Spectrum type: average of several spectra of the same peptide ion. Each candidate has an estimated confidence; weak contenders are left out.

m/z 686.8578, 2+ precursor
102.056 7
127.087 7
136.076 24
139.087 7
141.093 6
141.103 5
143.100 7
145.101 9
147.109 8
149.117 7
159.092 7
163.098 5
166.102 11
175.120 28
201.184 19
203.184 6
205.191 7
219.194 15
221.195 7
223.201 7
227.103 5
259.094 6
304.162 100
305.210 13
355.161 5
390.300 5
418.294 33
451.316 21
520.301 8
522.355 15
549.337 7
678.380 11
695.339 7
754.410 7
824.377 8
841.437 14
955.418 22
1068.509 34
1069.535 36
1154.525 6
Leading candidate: [iTRAQ8plex]-IMEYLDER (near certain, 99%)
PTMs: an iTRAQ 8-plex tag on the N-terminus
Formula: C53[13C]7H97N14[15N]O19S
Intensity explained: 56%
Protein: Stringent starvation protein A (sspA, P0ACA3)
Location: 75-82
Organism: Escherichia coli
Peak identities:
102.056 7 E immonium
127.087 7 unknown
136.076 24 Y immonium
139.087 7 unknown
141.093 6 unknown
141.103 5 unknown
143.100 7 unknown
145.101 9 unknown
147.109 8 unknown
149.117 7 unknown
159.092 7 unknown
163.098 5 unknown
166.102 11 unknown
175.120 28 y1
201.184 19 unknown
203.184 6 unknown
205.191 7 unknown
219.194 15 unknown
221.195 7 unknown
223.201 7 unknown
227.103 5 unknown
259.094 6 unknown
304.162 100 y2
305.210 13 whole tag
355.161 5 unknown
390.300 5 a1
418.294 33 b1
451.316 21 unknown
520.301 8 unknown
522.355 15 unknown
549.337 7 b2
678.380 11 b3
695.339 7 y5
754.410 7 unknown
824.377 8 y6
841.437 14 b4
955.418 22 y7
1068.509 34 unknown
1069.535 36 b6
1154.525 6 unknown

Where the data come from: Material from Escherichia coli was analysed. Precursors were fragmented using HCD.